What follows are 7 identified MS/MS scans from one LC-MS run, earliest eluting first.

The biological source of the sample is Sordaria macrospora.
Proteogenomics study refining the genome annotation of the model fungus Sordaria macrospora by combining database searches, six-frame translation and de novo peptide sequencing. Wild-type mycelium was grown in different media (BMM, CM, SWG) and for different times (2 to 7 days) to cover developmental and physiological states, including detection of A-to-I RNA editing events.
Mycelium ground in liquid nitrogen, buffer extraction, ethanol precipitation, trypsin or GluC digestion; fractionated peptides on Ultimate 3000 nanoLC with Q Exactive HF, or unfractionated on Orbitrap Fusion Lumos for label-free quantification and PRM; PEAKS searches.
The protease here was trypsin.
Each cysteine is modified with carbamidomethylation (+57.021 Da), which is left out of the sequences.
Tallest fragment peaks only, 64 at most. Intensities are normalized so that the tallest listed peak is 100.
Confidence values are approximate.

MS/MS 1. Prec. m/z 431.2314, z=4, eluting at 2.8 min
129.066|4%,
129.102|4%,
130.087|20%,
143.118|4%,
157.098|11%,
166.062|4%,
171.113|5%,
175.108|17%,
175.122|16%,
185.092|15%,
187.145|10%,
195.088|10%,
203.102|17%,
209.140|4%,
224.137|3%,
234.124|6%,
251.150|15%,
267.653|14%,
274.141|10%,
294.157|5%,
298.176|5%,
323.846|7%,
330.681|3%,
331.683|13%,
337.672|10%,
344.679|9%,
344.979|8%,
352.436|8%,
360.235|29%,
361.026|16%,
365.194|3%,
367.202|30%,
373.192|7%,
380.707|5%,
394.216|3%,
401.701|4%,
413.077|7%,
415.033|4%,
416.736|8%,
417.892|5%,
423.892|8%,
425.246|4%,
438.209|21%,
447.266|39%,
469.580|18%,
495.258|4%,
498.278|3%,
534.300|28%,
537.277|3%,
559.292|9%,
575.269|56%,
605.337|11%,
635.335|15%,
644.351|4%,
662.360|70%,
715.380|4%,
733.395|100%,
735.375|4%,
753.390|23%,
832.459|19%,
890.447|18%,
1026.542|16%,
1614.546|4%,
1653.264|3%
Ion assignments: 360.235 y3 +GKR; 447.266 y4 +S; 224.137 y4(2+); 534.300 y5 +S; 267.653 y5(2+); 605.337 y6 +A; 662.360 y7 +G; 331.683 y7(2+); 733.395 y8 +A; 367.202 y8(2+); 832.459 y9 +V; 416.736 y9(2+); 323.846 y10(3+) +H; 1026.542 y11 +G; 635.335 y14(2+) +GSV; 423.892 y14(3+); 469.580 y15(3+) +H; 352.436 y15(4+); 380.707 y16(4+) +L; 203.102 b2 +TT; 753.390 b8; 890.447 b9 +H; 495.258 b10(2+) +V; 559.292 b12(2+) +AG; 373.192 b12(3+); 644.351 y7-H2O; 715.380 y8-H2O; 185.092 b2-H2O; 298.176 b3-H2O; 735.375 b8-H2O; 175.108 a2; 129.066 internal-AG; 129.102 internal-VG-CO; 143.118 internal-VA-CO; 157.098 internal-VG; 171.113 internal-VA; 195.088 internal-HG; 251.150 internal-LH; 294.157 internal-VGH; 365.194 internal-GHVA
Suggested sequence: TTLHGSVGHVAGASSGKR
Confidence in the match: firm, 99%
Modified residues: none | Calculated monoisotopic mass: 1720.8969 Da | Intensity explained: 73%

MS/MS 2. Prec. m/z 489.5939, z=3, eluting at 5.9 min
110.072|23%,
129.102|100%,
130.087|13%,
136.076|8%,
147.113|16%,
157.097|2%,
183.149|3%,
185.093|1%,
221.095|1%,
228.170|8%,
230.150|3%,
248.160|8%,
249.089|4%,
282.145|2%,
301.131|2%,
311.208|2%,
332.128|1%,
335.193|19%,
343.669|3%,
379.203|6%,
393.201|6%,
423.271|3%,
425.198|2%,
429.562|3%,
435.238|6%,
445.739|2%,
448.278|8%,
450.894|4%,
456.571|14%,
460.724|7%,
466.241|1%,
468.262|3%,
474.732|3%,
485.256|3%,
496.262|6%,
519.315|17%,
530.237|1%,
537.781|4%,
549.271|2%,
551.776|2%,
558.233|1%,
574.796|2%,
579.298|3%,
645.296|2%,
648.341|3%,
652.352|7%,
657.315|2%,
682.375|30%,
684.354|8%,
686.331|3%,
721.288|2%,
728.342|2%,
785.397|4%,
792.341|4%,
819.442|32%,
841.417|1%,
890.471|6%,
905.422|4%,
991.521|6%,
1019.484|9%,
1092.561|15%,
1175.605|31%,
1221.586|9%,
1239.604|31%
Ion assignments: 147.113 y1 +K; 248.160 y2 +T; 335.193 y3 +S; 448.278 y4 +I; 519.315 y5 +A; 682.375 y6 +Y; 819.442 y7 +H; 890.471 y8 +A; 445.739 y8(2+); 991.521 y9 +T; 496.262 y9(2+); 1092.561 y10 +T; 1239.604 y11 +M[+15.9949]; 684.354 y12(2+) +K; 456.571 y12(3+); 228.170 b2 +VK; 648.341 b6; 785.397 b7 +H; 393.201 b7(2+); 474.732 b8(2+) +Y; 1019.484 b9 +A; 129.102 y1-H2O; 130.087 y1-NH3; 230.150 y2-H2O; 537.781 y10-H2O(2+); 1175.605 y11-CH4SO; 1221.586 y11-H2O; 652.352 y12-CH4SO(2+); 311.208 b3-CH4SO; 468.262 prec-CH4SO(3+); 221.095 internal-M[+15.9949]T-CO; 249.089 internal-M[+15.9949]T; 301.131 internal-HY; 110.072 immonium H; 136.076 immonium Y
Suggested sequence: VKM[+15.9949]TTAHYAISTK
Confidence in the match: firm, 99%
Modified residues: oxidation on M3 | Calculated monoisotopic mass: 1465.7599 Da | Intensity explained: 85%

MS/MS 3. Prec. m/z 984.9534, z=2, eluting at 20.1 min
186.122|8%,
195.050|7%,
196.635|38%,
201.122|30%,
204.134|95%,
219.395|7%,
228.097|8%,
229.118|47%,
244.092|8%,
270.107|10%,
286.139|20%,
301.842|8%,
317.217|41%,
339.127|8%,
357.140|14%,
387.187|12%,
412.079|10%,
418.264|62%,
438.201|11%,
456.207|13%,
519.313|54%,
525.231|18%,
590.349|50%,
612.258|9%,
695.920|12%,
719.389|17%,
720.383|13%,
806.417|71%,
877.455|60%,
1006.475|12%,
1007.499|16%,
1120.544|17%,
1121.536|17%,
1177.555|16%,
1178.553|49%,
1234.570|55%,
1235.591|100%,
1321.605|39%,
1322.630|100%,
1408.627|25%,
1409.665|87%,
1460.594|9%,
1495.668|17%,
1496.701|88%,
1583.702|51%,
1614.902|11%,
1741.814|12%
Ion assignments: 204.134 y2 +GK; 317.217 y3 +L; 418.264 y4 +T; 519.313 y5 +T; 590.349 y6 +A; 719.389 y7 +E; 806.417 y8 +S; 877.455 y9 +A; 1120.544 y11 +NE; 1177.555 y12 +G; 1234.570 y13 +G; 1321.605 y14 +S; 1408.627 y15 +S; 1495.668 y16 +S; 229.118 b2 +VE; 286.139 b3 +G; 387.187 b4 +T; 186.122 y2-H2O; 456.207 b5-H2O; 201.122 a2; 244.092 internal-NE
Suggested sequence: VEGTSSSSGGNEASEATTLGK
Confidence in the match: firm, 99%
Modified residues: none | Calculated monoisotopic mass: 1967.8920 Da | Intensity explained: 51%

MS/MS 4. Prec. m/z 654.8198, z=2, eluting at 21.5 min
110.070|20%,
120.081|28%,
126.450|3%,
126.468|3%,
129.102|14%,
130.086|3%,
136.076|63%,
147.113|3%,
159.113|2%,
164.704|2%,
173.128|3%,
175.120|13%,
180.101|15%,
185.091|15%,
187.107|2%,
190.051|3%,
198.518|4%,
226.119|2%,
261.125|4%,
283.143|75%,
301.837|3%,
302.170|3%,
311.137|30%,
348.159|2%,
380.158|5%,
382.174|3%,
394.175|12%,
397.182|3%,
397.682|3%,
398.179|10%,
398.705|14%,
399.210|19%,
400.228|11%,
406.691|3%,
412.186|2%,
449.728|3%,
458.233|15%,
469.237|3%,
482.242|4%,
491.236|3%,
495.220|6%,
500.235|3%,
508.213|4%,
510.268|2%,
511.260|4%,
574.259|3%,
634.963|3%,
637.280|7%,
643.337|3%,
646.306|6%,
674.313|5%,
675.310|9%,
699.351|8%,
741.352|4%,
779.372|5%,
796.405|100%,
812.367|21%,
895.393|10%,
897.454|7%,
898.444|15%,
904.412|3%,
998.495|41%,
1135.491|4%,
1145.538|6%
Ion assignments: 175.120 y1 +R; 400.228 y3 +PQ; 699.351 y6 +GNQ; 796.405 y7 +P; 398.705 y7(2+); 897.454 y8 +T; 998.495 y9 +T; 311.137 b2 +YF; 412.186 b3 +T; 511.260 y4-NH3; 779.372 y7-NH3; 491.236 y9-NH3(2+); 394.175 b3-H2O; 495.220 b4-H2O; 283.143 a2; 646.306 prec-NH3(2+); 226.119 internal-QP; 397.182 internal-PGNQ; 120.081 immonium F; 136.076 immonium Y
Suggested sequence: YFTTPGNQPQR
Confidence in the match: firm, 99%
Modified residues: none | Calculated monoisotopic mass: 1307.6258 Da | Intensity explained: 62%

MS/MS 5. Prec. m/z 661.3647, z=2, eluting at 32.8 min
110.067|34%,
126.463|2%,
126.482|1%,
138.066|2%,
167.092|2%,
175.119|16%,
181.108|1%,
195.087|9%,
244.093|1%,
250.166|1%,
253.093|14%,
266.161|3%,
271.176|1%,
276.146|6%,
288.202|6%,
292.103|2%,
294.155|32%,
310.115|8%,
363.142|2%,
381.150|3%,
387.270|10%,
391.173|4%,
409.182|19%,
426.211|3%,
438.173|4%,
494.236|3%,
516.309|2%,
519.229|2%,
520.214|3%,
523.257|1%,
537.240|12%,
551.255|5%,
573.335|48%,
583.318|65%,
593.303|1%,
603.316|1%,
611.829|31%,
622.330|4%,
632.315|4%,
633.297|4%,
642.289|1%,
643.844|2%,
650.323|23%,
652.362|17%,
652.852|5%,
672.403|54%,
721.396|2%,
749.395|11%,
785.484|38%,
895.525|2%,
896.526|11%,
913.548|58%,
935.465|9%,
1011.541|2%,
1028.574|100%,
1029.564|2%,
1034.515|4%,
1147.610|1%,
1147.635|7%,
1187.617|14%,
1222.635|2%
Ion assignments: 175.119 y1 +R; 288.202 y2 +I; 387.270 y3 +V; 516.309 y4 +E; 573.335 y5 +G; 672.403 y6 +V; 785.484 y7 +L; 913.548 y8 +Q; 1028.574 y9 +D; 583.318 y10(2+) +H; 611.829 y11(2+) +G; 294.155 b3 +VGH; 409.182 b4 +D; 537.240 b5 +Q; 650.323 b6 +L; 749.395 b7 +V; 935.465 b9 +GE; 1034.515 b10 +V; 1147.610 b11 +I; 271.176 y2-NH3; 896.526 y8-NH3; 1011.541 y9-NH3; 603.316 y11-NH3(2+); 276.146 b3-H2O; 391.173 b4-H2O; 519.229 b5-H2O; 520.214 b5-NH3; 632.315 b6-H2O; 633.297 b6-NH3; 266.161 a3; 622.330 a6; 721.396 a7; 652.362 prec-H2O(2+); 652.852 prec-NH3(2+); 167.092 internal-GH-CO; 195.087 internal-GH; 244.093 internal-DQ; 253.093 internal-HD; 310.115 internal-GHD; 381.150 internal-HDQ; 438.173 internal-GHDQ; 494.236 internal-HDQL
Suggested sequence: VGHDQLVGEVIR
Confidence in the match: firm, 99%
Modified residues: none | Calculated monoisotopic mass: 1320.7150 Da | Intensity explained: 88%

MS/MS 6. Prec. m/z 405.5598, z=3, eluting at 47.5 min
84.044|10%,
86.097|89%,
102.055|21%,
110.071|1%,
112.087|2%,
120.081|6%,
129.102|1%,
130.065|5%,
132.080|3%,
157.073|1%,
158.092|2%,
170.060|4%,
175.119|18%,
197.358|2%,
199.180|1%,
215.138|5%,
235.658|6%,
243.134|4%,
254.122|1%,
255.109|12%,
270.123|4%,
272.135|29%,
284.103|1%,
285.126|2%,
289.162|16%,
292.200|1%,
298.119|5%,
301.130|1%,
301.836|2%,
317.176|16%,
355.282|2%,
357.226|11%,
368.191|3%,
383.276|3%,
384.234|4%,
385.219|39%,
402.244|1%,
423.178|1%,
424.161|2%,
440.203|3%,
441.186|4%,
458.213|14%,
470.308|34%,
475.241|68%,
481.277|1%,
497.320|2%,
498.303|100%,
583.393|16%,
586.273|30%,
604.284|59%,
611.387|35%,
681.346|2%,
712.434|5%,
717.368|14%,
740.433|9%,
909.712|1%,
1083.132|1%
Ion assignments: 175.119 y1 +R; 289.162 y2 +N; 475.241 y3 +W; 604.284 y4 +E; 717.368 y5 +L; 272.135 b2 +DR; 385.219 b3 +L; 498.303 b4 +I; 611.387 b5 +L; 740.433 b6 +E; 158.092 y1-NH3; 458.213 y3-NH3; 586.273 y4-H2O; 254.122 b2-H2O; 255.109 b2-NH3; 368.191 b3-NH3; 481.277 b4-NH3; 357.226 a3; 470.308 a4; 583.393 a5; 712.434 a6; 215.138 internal-LE-CO; 243.134 internal-LE; 301.130 internal-WN; 383.276 internal-RLI; 84.044 immonium E-H2O; 86.097 immonium L/I; 102.055 immonium E; 112.087 immonium R-NH3
Suggested sequence: DRLILEWNR
Confidence in the match: firm, 99%
Modified residues: none | Calculated monoisotopic mass: 1213.6568 Da | Intensity explained: 89%

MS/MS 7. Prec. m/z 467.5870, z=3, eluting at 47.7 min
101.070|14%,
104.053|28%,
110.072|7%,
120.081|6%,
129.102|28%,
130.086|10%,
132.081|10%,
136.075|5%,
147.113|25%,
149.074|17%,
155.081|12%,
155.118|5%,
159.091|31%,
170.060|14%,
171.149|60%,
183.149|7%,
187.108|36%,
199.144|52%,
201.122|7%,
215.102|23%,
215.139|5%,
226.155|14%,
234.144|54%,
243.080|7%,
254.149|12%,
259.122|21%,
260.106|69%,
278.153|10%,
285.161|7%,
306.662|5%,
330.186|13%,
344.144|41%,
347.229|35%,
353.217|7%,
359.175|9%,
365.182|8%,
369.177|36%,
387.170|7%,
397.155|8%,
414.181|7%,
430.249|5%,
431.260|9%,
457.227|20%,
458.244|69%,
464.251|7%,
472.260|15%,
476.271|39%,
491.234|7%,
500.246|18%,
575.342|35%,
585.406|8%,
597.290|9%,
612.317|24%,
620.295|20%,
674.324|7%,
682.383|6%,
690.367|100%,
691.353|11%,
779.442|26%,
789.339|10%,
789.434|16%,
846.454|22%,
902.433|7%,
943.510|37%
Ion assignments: 147.113 y1 +K; 234.144 y2 +S; 347.229 y3 +I; 476.271 y4 +E; 575.342 y5 +V; 690.367 y6 +D; 789.434 y7 +V; 846.454 y8 +G; 943.510 y9 +P; 472.260 y9(2+); 199.144 b2 +VV; 330.186 b3 +M; 458.244 b4 +Q; 612.317 b6 +PG; 129.102 y1-H2O; 130.086 y1-NH3; 171.149 a2; 430.249 a4; 155.081 internal-PG; 187.108 internal-VD-CO; 201.122 internal-IS; 215.102 internal-VD; 254.149 internal-PGV; 260.106 internal-MQ; 344.144 internal-DVE; 359.175 internal-VMQ; 369.177 internal-PGVD; 414.181 internal-MQPG; 457.227 internal-DVEI; 597.290 internal-PGVDVE; 101.070 immonium Q; 104.053 immonium M
Suggested sequence: VVMQPGVDVEISK
Confidence in the match: firm, 99%
Modified residues: none | Calculated monoisotopic mass: 1399.7381 Da | Intensity explained: 74%